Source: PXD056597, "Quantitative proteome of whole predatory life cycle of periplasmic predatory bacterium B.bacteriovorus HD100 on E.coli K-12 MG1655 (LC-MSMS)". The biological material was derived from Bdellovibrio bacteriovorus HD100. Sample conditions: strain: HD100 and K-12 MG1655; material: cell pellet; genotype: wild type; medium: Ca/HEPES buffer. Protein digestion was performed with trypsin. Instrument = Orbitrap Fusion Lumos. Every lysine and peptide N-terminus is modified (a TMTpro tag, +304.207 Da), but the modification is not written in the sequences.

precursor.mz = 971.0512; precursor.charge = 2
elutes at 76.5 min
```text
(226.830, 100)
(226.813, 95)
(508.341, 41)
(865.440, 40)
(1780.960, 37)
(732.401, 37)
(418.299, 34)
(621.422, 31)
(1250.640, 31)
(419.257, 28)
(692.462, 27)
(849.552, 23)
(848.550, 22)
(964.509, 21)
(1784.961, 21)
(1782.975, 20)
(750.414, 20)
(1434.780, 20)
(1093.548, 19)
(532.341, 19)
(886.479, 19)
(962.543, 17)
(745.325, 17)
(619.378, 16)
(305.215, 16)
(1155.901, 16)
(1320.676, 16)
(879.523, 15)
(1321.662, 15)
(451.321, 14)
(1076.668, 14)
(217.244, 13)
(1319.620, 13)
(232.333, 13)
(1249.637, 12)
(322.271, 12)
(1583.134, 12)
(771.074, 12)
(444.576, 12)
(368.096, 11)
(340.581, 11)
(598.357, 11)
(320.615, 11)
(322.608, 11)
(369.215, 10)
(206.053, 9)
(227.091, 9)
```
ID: LNSMDVEGVALGK
Confidence in the match: 0.99
PTMs: only the fixed ones; Elemental formula: C72[13C]14H147N17[15N]4O26S; Calculated mass: 1940.0898 Da; Precursor error: -1.0 ppm; Intensity explained: 42%; Organism: Bdellovibrio bacteriovorus; Observed mass: 1940.088 Da; Residues the ladder does not order: G8-V9
Ion assignments: [(305.215, "whole tag"), (418.299, "b1"), (451.321, "y1"), (508.341, "y2"), (532.341, "b2"), (619.378, "b3"), (621.422, "y3"), (692.462, "y4"), (732.401, "b4-H2O"), (750.414, "b4"), (848.550, "y6"), (849.552, "y6 iso1"), (865.440, "b5"), (962.543, "precursor-NH3²⁺"), (964.509, "b6"), (1076.668, "y8"), (1093.548, "b7"), (1249.637, "b9"), (1320.676, "b10")]